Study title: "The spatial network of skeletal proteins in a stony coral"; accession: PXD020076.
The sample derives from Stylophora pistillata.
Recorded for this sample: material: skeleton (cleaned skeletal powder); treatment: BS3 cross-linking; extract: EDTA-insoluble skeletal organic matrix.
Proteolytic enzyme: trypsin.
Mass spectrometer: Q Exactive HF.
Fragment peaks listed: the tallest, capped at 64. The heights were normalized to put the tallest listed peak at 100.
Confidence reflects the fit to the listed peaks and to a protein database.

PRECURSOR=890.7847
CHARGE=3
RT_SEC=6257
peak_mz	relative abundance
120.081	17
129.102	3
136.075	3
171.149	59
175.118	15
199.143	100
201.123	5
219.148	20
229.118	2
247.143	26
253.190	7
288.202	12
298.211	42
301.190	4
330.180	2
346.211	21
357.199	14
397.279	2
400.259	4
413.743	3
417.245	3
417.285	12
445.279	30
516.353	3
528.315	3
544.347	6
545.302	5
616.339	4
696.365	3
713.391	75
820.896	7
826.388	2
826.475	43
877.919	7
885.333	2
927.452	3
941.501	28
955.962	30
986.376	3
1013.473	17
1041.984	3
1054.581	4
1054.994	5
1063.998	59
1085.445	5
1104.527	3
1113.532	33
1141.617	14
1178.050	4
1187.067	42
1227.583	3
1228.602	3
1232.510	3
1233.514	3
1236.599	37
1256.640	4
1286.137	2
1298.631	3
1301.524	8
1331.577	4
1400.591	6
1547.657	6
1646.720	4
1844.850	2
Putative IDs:
* VVVFVTDGVNFGGTDSLVLPAQELR plus a calcium ion in place of two protons (+37.947 Da), site not determined 0.90
Organism: Stylophora pistillata
Neutral mass: 2669.332 Da
Marked peaks:
120.081	F immonium
171.149	a2
175.118	y1
199.143	b2
201.123	internal-VT
219.148	internal-VF-CO
247.143	internal-VF
288.202	y2
298.211	b3
346.211	internal-VVF
357.199	y6++
413.743	y7++
417.245	y3
417.285	a4
445.279	b4
516.353	a5
544.347	b5
545.302	y4
616.339	y5
696.365	y6-NH3
713.391	y6
820.896	y15++
826.475	y7
877.919	y16++
927.452	y17++
955.962	y18++
1013.473	y19++
1054.994	y20-H2O++
1063.998	y20++
1104.527	y21-H2O++
1113.532	y21++
1187.067	y22++
1236.599	y23++
1286.137	y24++
1844.850	b18